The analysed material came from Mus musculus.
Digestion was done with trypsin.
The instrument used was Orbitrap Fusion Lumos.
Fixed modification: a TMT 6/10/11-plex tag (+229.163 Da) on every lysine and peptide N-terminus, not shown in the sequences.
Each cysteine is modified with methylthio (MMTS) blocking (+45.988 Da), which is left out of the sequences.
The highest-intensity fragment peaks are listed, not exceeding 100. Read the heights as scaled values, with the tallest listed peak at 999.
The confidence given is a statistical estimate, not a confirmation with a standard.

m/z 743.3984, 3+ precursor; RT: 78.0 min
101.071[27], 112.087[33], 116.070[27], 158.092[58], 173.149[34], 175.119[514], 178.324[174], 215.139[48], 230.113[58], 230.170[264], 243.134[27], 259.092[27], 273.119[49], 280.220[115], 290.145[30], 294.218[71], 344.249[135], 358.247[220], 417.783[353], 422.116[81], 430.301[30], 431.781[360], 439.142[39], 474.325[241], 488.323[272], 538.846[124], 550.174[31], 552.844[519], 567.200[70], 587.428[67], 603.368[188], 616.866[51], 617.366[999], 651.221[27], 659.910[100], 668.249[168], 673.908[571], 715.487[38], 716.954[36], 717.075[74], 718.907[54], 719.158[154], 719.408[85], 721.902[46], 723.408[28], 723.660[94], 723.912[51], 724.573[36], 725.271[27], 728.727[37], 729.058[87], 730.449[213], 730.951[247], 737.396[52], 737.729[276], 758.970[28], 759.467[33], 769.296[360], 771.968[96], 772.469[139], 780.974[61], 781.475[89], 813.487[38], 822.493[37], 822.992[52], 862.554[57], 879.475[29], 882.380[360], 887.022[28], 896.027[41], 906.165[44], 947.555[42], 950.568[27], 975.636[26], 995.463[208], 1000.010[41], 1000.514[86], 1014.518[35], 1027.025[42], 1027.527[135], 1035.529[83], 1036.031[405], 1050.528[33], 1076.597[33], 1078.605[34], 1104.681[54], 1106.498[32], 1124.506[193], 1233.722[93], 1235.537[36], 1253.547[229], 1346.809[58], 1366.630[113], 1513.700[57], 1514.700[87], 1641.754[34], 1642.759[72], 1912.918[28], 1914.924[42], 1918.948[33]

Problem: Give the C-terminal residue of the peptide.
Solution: It is arginine (R).

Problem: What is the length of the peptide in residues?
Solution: The peptide is 14 residues long.

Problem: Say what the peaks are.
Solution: {"101.07": "imm Q", "112.09": "imm R-17", "158.09": "y1-17", "175.12": "y1", "215.14": "int(LT)", "230.11": "int(TQ)", "230.17": "intact tag", "243.13": "int(LE)", "259.09": "int(EE)", "273.12": "y2-17", "290.15": "y2", "294.22": "b1^2+", "358.25": "b2^2+", "422.12": "y3-17", "431.78": "b3^2+", "439.14": "y3", "488.32": "b4^2+", "550.17": "y4-17", "552.84": "b5^2+", "567.20": "y4", "587.43": "b1", "617.37": "b6^2+", "651.22": "y5-17", "668.25": "y5", "673.91": "b7^2+", "715.49": "b2", "730.45": "b8^2+", "730.95": "b8^2+ isotope", "737.40": "prec-18^3+", "737.73": "prec-17^3+", "769.30": "y6", "771.97": "b9-18^2+", "772.47": "b9-18^2+ isotope", "780.97": "b9^2+", "781.48": "b9^2+ isotope", "822.49": "b10-18^2+", "822.99": "b10-18^2+ isotope", "862.55": "b3", "882.38": "y7", "975.64": "b4", "995.46": "y8", "1104.68": "b5", "1106.50": "y9-18", "1124.51": "y9", "1233.72": "b6", "1235.54": "y10-18", "1253.55": "y10", "1346.81": "b7", "1366.63": "y11", "1513.70": "y12", "1514.70": "y12 isotope", "1641.75": "y13"}

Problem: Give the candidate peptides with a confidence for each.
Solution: KQFLEELLTTQCDR
Confidence: confident, 99%

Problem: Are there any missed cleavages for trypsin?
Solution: Yes, 1: after K1.

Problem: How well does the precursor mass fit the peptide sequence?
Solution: That is an error of -0.6 ppm, since the calculated m/z is 743.3988.

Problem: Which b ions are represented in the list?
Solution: b1, b2, b3, b4, b5, b6, b7, b8 and b9.